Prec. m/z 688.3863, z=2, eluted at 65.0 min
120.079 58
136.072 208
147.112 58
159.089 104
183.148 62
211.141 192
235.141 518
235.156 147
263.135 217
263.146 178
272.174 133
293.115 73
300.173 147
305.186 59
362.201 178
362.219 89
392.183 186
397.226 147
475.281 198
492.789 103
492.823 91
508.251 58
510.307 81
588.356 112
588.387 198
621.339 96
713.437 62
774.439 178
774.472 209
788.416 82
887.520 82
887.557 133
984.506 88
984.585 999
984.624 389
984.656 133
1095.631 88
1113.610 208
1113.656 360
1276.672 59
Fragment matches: y1 147.112 | y4 362.201 | y5 475.281 | y6 588.356 | y7 774.439 | y8 887.520 | y9 984.585 | y9^2+ 492.789 | y10 1113.610 | y11 1276.672 | b2 263.135 | b3 392.183 | a2 235.141 | int. PL-28 183.148 | int. PL 211.141 | imm Y 136.072 | imm W 159.089
Best hit: VYEPLWLIGSAK [99%]
Modifications: none
Formula: C67H102N14O17
Calculated monoisotopic mass: 1374.7547 Da
Precursor mass error: +2.4 ppm
Bonds covered: 9 of 11
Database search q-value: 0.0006

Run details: Enzymatic digestion was performed using trypsin.